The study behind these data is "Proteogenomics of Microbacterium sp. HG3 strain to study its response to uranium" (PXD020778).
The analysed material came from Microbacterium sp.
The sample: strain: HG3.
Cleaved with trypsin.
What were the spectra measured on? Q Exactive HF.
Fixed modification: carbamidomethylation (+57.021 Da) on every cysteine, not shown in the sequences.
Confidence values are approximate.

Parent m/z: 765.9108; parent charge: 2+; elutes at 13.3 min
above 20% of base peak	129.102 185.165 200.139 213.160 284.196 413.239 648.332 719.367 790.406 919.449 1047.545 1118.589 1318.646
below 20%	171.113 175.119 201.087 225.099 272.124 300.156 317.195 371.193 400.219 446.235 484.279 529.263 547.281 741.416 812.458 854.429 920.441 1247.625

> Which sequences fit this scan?
IVAEAKEAATTEAAR - 99%

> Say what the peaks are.
internal-VA (171.113) | y1 (175.119) | a2 (185.165) | internal-AK (200.139) | internal-AE (201.087) | b2 (213.160) | internal-AEA (272.124) | b3 (284.196) | internal-VAE (300.156) | y3 (317.195) | internal-VAEA (371.193) | internal-AEAK (400.219) | b4 (413.239) | y4 (446.235) | b5 (484.279) | y5 (547.281) | y6 (648.332) | y7 (719.367) | b7 (741.416) | y8 (790.406) | b8 (812.458) | y9 (919.449) | y10 (1047.545) | y11 (1118.589) | y12 (1247.625) | y13 (1318.646)

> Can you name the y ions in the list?
y1, y3, y4, y5, y6, y7, y8, y9, y10, y11, y12 and y13.

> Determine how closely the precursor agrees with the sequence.
Using the theoretical m/z of 765.9097, one obtains an error of +1.4 ppm.